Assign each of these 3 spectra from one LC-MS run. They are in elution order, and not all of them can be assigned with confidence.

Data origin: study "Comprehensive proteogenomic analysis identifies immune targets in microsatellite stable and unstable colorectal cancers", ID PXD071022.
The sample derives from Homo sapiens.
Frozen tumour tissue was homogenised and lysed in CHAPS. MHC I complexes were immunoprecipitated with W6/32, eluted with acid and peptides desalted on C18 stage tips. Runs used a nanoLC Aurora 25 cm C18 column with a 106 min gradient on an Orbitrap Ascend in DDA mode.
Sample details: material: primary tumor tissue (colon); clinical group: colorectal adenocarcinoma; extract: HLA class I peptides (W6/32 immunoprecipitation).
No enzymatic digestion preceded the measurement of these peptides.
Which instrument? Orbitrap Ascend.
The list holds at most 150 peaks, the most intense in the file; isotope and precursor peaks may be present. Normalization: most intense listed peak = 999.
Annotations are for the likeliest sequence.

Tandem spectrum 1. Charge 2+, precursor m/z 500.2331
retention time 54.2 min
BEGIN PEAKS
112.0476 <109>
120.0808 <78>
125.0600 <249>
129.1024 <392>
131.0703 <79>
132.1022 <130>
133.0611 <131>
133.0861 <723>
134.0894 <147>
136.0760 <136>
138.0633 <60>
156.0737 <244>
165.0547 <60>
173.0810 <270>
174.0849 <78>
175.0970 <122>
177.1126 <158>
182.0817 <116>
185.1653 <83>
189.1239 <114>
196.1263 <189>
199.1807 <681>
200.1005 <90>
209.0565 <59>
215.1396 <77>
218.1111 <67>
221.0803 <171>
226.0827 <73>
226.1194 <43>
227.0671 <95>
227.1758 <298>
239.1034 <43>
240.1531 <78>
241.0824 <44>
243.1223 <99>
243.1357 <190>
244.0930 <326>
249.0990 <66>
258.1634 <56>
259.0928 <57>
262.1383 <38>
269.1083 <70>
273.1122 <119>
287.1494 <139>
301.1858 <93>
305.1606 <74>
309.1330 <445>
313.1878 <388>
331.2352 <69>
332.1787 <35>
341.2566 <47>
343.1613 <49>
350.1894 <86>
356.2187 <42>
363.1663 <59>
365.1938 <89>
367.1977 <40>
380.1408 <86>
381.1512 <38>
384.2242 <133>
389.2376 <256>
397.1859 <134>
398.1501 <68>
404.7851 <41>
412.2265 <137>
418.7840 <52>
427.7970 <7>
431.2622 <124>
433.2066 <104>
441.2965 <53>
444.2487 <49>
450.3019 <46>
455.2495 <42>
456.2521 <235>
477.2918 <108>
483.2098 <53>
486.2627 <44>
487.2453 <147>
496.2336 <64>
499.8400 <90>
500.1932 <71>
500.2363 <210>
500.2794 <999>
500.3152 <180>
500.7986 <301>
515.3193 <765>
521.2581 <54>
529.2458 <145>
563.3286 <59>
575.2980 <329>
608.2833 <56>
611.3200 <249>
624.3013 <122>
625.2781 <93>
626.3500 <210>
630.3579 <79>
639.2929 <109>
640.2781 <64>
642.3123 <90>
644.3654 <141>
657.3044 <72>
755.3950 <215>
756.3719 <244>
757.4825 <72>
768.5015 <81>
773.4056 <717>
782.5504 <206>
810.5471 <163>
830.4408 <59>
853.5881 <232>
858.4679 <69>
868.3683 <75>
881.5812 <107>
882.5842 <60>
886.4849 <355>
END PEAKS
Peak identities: 244.09 b2; 756.37 y6; 500.24 precursor^2; 243.14 y2-H2O; 529.25 y4; 132.10 y1; 639.29 y5-H2O; 227.07 b2-NH3; 868.37 b7; 226.08 b2-H2O; 657.30 y5; 640.28 y5-NH3; 608.28 b5; 343.16 b3
Likeliest peptide: DQVQHMEL (90%)
Chemical formula: C41H66N12O15S; Precursor mass error: +2.5 ppm; Measured neutral mass: 998.452 Da

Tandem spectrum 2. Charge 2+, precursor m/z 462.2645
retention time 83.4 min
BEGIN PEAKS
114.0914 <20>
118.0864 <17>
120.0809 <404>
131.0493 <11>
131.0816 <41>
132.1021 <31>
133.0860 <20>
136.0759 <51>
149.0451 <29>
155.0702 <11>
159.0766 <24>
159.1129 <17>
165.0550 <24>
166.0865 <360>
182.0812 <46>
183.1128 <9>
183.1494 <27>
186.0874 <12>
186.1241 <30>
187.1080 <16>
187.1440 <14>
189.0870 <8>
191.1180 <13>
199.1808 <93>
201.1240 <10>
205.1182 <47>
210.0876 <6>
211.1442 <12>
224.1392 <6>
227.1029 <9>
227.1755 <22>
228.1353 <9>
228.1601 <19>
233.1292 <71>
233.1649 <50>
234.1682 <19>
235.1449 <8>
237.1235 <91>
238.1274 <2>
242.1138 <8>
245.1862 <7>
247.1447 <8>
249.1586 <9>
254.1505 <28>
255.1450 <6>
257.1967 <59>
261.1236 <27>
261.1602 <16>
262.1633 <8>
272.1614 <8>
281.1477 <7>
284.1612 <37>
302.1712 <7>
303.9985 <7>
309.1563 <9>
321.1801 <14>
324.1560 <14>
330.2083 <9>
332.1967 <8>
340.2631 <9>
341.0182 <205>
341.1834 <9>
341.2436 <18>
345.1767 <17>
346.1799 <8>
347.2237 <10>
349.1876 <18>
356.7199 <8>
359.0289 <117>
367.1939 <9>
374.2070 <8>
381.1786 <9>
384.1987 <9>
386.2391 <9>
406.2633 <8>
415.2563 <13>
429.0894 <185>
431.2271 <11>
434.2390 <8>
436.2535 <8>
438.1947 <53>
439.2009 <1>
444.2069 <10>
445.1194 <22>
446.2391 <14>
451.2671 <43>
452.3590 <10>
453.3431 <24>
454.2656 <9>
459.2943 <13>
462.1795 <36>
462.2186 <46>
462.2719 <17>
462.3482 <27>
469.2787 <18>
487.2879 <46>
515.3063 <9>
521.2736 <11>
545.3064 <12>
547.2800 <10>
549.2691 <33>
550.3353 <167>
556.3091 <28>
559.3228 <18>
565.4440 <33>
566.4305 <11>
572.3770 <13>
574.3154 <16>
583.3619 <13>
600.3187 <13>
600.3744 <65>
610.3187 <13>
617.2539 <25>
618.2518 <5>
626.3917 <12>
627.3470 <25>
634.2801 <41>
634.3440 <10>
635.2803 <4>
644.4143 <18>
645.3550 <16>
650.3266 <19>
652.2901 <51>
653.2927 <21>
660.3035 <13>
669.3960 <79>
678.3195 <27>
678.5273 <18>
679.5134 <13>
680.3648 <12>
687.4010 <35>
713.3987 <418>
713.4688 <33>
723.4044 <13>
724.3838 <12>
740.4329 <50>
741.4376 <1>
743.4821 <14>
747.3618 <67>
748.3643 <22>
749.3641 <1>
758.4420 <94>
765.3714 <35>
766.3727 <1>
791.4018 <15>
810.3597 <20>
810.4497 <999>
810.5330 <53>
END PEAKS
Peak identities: 120.08 immonium F; 166.09 y1; 758.44 b8; 740.43 b8-H2O; 487.29 b5; 254.15 b3-H2O; 556.31 b6-H2O; 627.35 b7-H2O; 469.28 b5-H2O; 261.16 y2-H2O; 645.36 b7; 574.32 b6; 723.40 y7; 459.29 a5; 201.12 b2; 183.11 b2-H2O; 332.20 y3-H2O; 272.16 b3; 374.21 SAKS internal; 235.14 b5-H2O^2; 741.44 b8-H2O+i
Likeliest peptide: LSAKSSALF (90%)
Chemical formula: C42H70N10O13; Precursor mass error: +2.2 ppm; Measured neutral mass: 922.514 Da

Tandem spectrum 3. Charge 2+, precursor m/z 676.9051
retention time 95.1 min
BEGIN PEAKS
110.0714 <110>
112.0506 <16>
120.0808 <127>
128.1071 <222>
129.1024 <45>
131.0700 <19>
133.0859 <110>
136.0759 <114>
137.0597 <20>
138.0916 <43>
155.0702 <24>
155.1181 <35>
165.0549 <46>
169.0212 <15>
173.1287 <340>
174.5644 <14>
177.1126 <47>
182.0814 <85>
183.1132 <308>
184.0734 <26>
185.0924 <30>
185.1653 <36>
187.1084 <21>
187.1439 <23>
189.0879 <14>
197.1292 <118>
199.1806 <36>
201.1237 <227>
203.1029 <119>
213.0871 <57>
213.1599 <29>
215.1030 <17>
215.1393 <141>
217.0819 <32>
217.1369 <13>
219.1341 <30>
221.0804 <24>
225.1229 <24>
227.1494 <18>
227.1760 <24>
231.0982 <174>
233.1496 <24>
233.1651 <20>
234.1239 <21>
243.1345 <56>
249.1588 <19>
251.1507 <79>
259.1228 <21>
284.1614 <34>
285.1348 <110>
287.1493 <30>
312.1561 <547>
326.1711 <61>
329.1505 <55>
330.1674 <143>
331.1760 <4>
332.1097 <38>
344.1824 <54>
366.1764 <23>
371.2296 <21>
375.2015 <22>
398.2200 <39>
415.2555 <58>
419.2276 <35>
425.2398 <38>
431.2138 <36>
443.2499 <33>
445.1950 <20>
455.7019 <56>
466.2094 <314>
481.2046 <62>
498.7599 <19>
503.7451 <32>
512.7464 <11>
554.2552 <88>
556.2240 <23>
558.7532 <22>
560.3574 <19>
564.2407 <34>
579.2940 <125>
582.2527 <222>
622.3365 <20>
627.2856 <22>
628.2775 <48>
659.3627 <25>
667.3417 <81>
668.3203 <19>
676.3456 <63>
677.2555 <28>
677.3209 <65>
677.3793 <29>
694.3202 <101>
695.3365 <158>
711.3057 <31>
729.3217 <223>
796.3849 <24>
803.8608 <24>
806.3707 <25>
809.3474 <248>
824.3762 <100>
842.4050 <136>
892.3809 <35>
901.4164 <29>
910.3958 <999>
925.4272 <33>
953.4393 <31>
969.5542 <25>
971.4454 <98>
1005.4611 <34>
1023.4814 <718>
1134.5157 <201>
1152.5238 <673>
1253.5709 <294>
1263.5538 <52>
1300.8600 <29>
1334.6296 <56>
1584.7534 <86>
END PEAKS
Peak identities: -
Likeliest peptide: none found
Measured neutral mass: 1351.796 Da
Part of the spectrum fits: VTEITDDLHFY, charge 2, m/z 676.82; its peaks: 182.08 y1; 201.12 b2; 329.15 y2; 330.17 b3; 443.25 b4; 466.21 y3; 579.29 y4; 694.32 y5; 809.35 y6; 910.40 y7; 1023.48 y8; 1152.52 y9; 1253.57 y10